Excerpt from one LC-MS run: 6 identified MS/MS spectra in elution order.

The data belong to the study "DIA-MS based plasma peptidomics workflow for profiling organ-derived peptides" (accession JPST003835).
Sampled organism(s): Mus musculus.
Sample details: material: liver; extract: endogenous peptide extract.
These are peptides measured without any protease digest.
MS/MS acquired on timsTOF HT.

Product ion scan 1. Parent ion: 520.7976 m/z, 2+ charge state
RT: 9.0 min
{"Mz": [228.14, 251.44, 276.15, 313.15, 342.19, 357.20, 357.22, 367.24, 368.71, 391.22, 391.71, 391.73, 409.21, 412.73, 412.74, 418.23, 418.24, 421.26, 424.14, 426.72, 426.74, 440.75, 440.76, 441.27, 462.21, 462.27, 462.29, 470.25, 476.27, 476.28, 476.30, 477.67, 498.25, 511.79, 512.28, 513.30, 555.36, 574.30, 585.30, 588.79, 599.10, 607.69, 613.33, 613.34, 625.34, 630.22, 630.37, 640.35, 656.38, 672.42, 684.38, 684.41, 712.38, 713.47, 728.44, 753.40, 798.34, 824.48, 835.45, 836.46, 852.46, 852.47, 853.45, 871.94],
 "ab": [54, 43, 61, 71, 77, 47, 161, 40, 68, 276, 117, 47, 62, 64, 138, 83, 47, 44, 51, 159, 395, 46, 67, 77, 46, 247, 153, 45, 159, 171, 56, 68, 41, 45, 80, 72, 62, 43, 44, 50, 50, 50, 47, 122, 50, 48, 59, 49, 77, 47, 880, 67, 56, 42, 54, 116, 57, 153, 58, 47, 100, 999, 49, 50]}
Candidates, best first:
* VQRTQAPAVA: 0.99
Modifications: none
Matched intensity: 50%
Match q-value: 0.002
Peaks accounted for:
m/z 357.22: y4+
m/z 391.22: b7++
m/z 418.23: b8-NH3++
m/z 426.74: b8++
m/z 476.27: b9++
m/z 511.79: p-H2O++
m/z 512.28: p-NH3++
m/z 613.34: b5+
m/z 656.38: a6+
m/z 684.38: b6+
m/z 824.48: a8+
m/z 835.45: b8-NH3+
m/z 852.47: b8+

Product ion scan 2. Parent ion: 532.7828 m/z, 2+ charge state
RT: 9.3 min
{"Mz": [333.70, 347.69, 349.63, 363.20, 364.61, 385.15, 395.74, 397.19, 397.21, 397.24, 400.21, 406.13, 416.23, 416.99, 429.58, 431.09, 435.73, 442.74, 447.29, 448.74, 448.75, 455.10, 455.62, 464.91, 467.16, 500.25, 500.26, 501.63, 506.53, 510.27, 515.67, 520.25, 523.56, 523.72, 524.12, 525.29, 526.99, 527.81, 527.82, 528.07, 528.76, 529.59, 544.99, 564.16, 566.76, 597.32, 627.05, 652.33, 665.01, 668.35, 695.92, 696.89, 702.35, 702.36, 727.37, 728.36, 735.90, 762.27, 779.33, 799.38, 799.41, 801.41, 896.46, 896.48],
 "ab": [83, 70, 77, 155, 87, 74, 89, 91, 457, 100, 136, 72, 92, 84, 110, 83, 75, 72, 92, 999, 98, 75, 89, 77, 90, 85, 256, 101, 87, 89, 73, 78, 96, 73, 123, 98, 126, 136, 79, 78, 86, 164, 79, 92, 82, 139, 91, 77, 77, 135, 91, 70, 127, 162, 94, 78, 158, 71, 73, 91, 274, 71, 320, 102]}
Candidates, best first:
* PAPPPAHPPPS: 0.90
Modifications: none
Matched intensity: 38%
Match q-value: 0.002
Peaks accounted for:
m/z 363.20: b4+
m/z 397.21: y4+
m/z 400.21: y8++
m/z 448.74: y9++
m/z 500.26: internal-PPPAH
m/z 597.32: internal-PPPAHP
m/z 668.35: b7+
m/z 702.36: y7+
m/z 799.41: y8+
m/z 896.46: y9+

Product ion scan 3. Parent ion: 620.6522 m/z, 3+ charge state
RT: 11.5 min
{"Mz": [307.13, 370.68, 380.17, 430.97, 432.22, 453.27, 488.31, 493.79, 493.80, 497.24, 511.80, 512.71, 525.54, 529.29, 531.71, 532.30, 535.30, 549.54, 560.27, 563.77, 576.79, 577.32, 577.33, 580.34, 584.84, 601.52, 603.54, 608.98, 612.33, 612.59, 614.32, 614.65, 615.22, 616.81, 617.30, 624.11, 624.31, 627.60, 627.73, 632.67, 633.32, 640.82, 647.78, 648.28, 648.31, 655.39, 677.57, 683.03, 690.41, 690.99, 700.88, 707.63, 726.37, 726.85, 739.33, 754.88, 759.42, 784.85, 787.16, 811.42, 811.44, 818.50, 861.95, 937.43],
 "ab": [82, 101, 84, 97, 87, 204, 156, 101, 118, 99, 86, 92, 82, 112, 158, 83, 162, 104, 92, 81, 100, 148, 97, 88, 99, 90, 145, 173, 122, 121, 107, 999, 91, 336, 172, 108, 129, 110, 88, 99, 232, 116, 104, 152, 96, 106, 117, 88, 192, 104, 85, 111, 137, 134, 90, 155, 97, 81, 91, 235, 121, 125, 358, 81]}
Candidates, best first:
* HTLGSQDTDSKIISTEK: 0.99
Modifications: none
Matched intensity: 34%
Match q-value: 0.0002
Peaks accounted for:
m/z 453.27: y8++
m/z 577.32: y5+
m/z 614.65: p-H2O+++
m/z 624.31: b6+
m/z 633.32: b12-H2O++
m/z 690.41: y6+
m/z 726.37: y13++
m/z 739.33: b7+
m/z 754.88: y14++
m/z 811.42: y15++
m/z 818.50: y7+
m/z 861.95: y16++

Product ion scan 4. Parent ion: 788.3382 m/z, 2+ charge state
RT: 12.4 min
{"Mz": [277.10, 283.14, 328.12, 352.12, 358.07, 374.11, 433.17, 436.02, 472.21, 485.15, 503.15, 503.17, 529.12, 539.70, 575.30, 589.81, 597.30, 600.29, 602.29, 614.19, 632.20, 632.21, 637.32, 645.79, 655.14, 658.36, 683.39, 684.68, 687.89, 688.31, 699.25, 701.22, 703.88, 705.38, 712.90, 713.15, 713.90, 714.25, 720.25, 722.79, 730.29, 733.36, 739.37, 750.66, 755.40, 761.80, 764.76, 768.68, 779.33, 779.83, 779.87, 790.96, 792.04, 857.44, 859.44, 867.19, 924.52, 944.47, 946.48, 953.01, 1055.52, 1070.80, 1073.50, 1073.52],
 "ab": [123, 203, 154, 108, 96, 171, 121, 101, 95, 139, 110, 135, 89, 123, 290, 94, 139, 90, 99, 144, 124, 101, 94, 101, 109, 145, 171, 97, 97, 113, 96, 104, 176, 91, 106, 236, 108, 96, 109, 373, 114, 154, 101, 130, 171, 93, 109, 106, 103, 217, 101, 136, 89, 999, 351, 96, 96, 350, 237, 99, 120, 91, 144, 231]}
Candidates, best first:
* EDEEESPGQAKDEL: 0.90
Modifications: none
Matched intensity: 37%
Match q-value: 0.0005
Peaks accounted for:
m/z 283.14: internal-PGQ
m/z 374.11: b3+
m/z 485.15: b4-H2O+
m/z 575.30: y5+
m/z 597.30: internal-PGQAKD
m/z 614.19: b5-H2O+
m/z 632.20: b5+
m/z 701.22: b6-H2O+
m/z 722.79: b13++
m/z 779.33: p-H2O++
m/z 779.83: p-NH3++
m/z 857.44: y8+
m/z 944.47: y9+
m/z 1073.52: y10+

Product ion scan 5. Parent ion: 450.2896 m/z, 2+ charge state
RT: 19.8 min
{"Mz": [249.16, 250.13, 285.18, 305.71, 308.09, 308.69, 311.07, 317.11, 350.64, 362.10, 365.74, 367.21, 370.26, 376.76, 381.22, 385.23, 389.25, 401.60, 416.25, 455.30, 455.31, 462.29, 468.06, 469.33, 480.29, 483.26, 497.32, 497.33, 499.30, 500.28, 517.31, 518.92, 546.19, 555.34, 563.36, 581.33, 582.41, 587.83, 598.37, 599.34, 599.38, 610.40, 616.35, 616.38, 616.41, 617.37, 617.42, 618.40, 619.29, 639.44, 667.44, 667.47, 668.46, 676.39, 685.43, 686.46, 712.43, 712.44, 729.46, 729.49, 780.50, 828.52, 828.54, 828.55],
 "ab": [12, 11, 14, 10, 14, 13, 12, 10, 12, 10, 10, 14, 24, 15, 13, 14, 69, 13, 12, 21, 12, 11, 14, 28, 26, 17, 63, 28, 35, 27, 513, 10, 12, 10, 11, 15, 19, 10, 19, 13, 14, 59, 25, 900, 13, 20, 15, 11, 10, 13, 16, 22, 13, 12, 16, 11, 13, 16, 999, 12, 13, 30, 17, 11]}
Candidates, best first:
* AVIVQRLT: 0.99
Modifications: none
Matched intensity: 78%
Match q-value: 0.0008
Peaks accounted for:
m/z 308.69: y5++
m/z 389.25: y3+
m/z 497.32: internal-IVQR
m/z 499.30: y4-H2O+
m/z 500.28: y4-NH3+
m/z 517.31: y4+
m/z 598.37: y5-H2O+
m/z 599.34: y5-NH3+
m/z 616.38: y5+
m/z 667.44: b6+
m/z 712.44: y6-NH3+
m/z 729.46: y6+
m/z 780.50: b7+
m/z 828.52: y7+

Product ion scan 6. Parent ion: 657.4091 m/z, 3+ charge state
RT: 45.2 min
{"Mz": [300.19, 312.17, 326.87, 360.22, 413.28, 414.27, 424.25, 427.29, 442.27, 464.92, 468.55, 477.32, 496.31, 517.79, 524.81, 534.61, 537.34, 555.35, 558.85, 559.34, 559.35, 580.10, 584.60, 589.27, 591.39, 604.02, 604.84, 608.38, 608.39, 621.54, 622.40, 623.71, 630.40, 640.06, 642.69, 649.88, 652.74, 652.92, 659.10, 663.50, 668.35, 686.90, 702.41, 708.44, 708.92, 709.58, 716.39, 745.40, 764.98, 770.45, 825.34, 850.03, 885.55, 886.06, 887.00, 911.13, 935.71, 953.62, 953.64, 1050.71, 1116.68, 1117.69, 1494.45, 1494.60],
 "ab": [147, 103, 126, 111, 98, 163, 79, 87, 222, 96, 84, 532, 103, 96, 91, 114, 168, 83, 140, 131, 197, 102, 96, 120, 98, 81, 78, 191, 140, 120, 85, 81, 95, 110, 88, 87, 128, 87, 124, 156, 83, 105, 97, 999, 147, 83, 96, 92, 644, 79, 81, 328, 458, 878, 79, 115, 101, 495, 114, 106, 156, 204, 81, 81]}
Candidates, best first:
* SLAGLLTVVYPQLKLKAR: 0.90
Modifications: none
Matched intensity: 57%
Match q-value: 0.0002
Peaks accounted for:
m/z 300.19: internal-TVV
m/z 413.28: internal-LTVV
m/z 414.27: a5+
m/z 424.25: b5-H2O+
m/z 427.29: internal-LLTV
m/z 442.27: b5+
m/z 477.32: y8++
m/z 537.34: b6-H2O+
m/z 555.35: b6+
m/z 558.85: y9++
m/z 608.38: y10++
m/z 708.44: y12++
m/z 764.98: y13++
m/z 850.03: y15++
m/z 885.55: y16++
m/z 886.06: y16++ 13C
m/z 953.62: y8+
m/z 1116.68: y9+
m/z 1117.69: y9+ 13C